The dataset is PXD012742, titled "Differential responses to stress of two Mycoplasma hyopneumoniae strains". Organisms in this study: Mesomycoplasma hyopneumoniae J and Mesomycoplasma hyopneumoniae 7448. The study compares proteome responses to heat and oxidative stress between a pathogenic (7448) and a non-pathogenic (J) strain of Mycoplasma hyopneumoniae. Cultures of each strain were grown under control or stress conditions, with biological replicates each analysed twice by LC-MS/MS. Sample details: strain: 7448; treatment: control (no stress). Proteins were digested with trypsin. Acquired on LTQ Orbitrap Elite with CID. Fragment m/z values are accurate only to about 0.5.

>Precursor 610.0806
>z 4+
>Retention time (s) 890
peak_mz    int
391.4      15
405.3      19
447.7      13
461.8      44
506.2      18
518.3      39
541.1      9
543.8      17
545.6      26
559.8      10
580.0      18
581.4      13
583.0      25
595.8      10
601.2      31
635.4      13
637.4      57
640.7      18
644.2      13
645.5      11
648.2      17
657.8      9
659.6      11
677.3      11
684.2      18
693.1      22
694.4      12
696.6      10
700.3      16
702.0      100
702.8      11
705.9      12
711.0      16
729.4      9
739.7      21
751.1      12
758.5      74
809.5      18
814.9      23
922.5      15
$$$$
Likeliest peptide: HKSTEIILLEDSKPGAASSPQTK [fairly confident, 90%]
Modifications: none
Molecular formula: C105H177N29O37
Calculated monoisotopic mass: 2436.2860 Da
Bond coverage: 6 of 22
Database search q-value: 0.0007
Source protein: P76 membrane protein (MHP7448_0497, Q4A7M6)
Position in protein: 1247-1269
Protein's organism: Mesomycoplasma hyopneumoniae
Ion assignments: 702.0 y14++, 758.5 y15++, 637.4 y13++, 461.8 b8++, 518.3 b9++, 583.0 b10++, 814.9 y16++, 405.3 b7++, 684.2 b12++, 640.7 b11++, 580.0 y12++, 809.5 b7, 506.2 y15+++, 700.3 y7-H2O, 922.5 b8